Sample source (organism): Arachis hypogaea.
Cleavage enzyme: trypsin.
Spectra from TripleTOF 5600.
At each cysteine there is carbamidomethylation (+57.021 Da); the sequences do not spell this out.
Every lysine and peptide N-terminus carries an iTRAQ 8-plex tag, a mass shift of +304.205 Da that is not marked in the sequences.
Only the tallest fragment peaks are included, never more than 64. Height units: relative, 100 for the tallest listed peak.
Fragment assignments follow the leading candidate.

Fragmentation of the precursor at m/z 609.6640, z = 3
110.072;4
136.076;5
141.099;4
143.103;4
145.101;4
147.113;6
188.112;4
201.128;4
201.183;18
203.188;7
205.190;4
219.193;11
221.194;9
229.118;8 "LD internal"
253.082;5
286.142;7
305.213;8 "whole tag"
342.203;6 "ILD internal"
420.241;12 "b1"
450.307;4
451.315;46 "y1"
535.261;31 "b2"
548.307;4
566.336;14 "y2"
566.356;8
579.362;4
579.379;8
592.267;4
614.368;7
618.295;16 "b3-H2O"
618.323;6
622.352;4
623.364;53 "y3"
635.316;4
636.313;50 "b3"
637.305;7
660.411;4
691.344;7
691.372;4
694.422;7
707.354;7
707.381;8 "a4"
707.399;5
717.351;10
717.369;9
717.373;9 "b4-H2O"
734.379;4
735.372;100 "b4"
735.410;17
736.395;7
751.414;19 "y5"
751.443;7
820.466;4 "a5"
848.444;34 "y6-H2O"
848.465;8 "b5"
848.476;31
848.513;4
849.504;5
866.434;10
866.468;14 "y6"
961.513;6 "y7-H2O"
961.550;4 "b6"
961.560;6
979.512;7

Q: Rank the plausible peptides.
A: DDTVILDGAGDK 0.99

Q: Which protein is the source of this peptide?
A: Chaperonin CPN60-2 (Ahy_B09g098392, A0A444XRR7), residues 359 to 370; number of other genes with the same peptide: 3.

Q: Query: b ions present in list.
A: b1, b2, b3, b4, b5 and b6.

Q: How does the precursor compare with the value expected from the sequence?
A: Taking 609.6700 as the calculated m/z, the error equals -9.9 ppm.

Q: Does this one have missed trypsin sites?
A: None.